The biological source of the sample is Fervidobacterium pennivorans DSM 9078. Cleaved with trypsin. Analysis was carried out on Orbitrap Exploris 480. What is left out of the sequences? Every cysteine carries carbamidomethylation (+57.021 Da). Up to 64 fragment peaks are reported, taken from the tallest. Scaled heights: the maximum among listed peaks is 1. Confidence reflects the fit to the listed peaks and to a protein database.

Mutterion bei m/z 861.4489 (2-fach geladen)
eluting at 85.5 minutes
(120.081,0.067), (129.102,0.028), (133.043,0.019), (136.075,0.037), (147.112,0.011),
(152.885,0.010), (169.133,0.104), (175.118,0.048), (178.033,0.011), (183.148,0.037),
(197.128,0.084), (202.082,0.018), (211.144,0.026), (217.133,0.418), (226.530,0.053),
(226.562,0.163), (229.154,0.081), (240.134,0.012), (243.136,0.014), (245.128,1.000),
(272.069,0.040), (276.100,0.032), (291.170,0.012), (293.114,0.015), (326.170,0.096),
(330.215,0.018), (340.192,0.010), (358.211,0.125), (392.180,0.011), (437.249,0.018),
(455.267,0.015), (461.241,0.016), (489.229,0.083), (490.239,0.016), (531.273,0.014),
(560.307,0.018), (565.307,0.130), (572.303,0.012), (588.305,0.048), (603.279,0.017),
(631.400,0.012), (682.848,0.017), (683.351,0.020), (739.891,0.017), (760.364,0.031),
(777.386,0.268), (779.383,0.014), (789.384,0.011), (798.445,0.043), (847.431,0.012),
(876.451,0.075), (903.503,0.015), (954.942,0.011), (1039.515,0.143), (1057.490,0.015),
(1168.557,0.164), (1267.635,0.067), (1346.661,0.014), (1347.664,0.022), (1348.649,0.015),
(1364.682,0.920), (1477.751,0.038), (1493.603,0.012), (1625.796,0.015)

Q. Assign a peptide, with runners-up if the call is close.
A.
1) PFIPVEYVPDQYVR | 99%

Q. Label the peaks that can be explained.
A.
y1 175.118
y3 437.249
y4 565.307
y6 777.386
y7 876.451
y8 1039.515
y9 1168.557
y10 1267.635
y11 1364.682
y11²⁺ 682.848
y12 1477.751
b2 245.128
b3 358.211
b4 455.267
y6-NH3 760.364
y11-H2O 1346.661
y11-NH3 1347.664
a2 217.133
a3 330.215
int PV-CO 169.133
int IP-CO 183.148
int PV 197.128
int IP 211.144
int EY 293.114
int PVE 326.170
int VEY 392.180
int PVEYV 588.305
int PDQYV 603.279
Imm-F 120.081
Imm-Y 136.075
y11²⁺ 13C 683.351

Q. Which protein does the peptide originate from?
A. ABC-type dipeptide transport system, periplasmic component (Ferpe_1837, H9UEE5), residues 214 to 227.

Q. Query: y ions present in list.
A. y1, y3, y4, y6, y7, y8, y9, y10, y11 and y12.

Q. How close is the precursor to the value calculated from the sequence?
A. Compared with the calculated m/z (861.4485), the error amounts to +0.5 ppm.